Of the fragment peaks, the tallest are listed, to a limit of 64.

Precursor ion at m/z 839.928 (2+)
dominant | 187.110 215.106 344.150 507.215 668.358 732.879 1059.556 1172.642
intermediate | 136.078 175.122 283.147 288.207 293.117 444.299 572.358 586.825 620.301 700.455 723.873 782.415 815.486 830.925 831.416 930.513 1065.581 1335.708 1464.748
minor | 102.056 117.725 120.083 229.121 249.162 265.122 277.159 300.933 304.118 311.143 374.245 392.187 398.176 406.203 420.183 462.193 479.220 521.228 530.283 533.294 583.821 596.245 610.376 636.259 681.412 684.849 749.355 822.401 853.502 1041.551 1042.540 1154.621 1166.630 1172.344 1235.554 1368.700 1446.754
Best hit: DVEYIEDDKQGVIR
P(correct): 99%
Next best: none
PTMs: none | Formula: C72H115N19O27 | Monoisotopic mass: 1677.8210 Da | Matched intensity: 86% | Source protein: Small ribosomal subunit protein uS8 (rpsH, A0A2R7ZUB7) | Taxon: Carnobacterium divergens | Stretches of unproven order: G11-V12
Assigned peaks: 175.122 y1, 288.207 y2, 444.299 y4, 572.358 y5, 700.455 y6, 815.486 y7, 930.513 y8, 1059.556 y9, 530.283 y9^2, 1172.642 y10, 586.825 y10^2, 1335.708 y11, 668.358 y11^2, 1464.748 y12, 732.879 y12^2, 782.415 y13^2, 215.106 b2, 344.150 b3, 507.215 b4, 620.301 b5, 1235.554 b10, 1041.551 y9-H2O, 1154.621 y10-H2O, 1446.754 y12-H2O, 723.873 y12-H2O^2, 187.110 a2, 479.220 a4, 830.925 parent-H2O^2, 831.416 parent-NH3^2, 229.121 VE internal, 249.162 YI-CO internal, 265.122 EY-CO internal, 277.159 YI internal, 293.117 EY internal, 392.187 VEY internal, 406.203 EYI internal, 521.228 YIED internal, 102.056 immonium E, 136.078 immonium Y
Probably mixed in: YFSDTPDATAHVNLK, 2+, precursor 839.92. Ions: 311.143 b2, 374.245 y3, 398.176 b3, 610.376 y5, 681.412 y6, 853.502 y8, 1065.581 y10, 1166.630 y11, 1368.700 y13

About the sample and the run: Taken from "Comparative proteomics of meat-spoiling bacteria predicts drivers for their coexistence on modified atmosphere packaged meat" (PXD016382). Protease for the digest: trypsin. Mass spectrometer Q Exactive HF-X, fragmentation HCD.